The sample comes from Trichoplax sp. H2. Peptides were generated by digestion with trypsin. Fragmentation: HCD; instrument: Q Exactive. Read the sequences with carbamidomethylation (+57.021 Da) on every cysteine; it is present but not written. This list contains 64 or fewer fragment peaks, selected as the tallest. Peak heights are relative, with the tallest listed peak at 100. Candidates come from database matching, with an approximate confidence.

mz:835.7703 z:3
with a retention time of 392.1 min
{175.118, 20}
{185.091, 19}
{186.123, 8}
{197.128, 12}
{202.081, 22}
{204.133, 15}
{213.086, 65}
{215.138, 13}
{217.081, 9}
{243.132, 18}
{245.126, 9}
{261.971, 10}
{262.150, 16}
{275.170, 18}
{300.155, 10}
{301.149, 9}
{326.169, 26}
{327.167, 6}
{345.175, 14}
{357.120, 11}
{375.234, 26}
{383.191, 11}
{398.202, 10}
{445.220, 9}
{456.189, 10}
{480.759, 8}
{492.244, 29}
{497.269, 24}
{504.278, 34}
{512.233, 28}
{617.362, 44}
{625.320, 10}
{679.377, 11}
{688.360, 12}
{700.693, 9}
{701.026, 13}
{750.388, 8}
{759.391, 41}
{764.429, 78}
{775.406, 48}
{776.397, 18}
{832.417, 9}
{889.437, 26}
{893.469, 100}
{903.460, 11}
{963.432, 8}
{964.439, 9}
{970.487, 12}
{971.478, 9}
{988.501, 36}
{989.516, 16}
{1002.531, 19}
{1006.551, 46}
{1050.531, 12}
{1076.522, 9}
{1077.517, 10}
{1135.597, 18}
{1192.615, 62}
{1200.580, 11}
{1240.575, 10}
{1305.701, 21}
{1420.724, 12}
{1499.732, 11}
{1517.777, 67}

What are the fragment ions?
175.118 y1 | 262.150 y2 | 375.234 y3 | 504.278 y4 | 617.362 y5 | 764.429 y6 | 893.469 y7 | 1006.551 y8 | 1135.597 y9 | 1192.615 y10 | 1305.701 y11 | 1420.724 y12 | 1517.777 y13 | 759.391 y13^2 | 217.081 b2 | 345.175 b3 | 492.244 b4 | 688.360 b6 | 889.437 b8 | 445.220 b8^2 | 988.501 b9 | 1200.580 b11 | 1499.732 b14 | 245.126 y2-NH3 | 989.516 y8-NH3 | 750.388 y13-H2O^2 | 327.167 b3-H2O | 970.487 b9-H2O | 971.478 b9-NH3 | 185.091 int. PD-CO | 197.128 int. PV | 202.081 int. SN | 213.086 int. PD | 215.138 int. EI-CO | 243.132 int. EI | 300.155 int. LGE | 301.149 int. VSN | 326.169 int. PDL | 383.191 int. PDLG | 398.202 int. PVSN | 497.269 int. PVSNV | 512.233 int. PDLGE | 625.320 int. PDLGEI

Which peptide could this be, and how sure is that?
TDKFPVSNVPDLGEIEFIELSR
Chance of being right: 99%
Other possibilities: none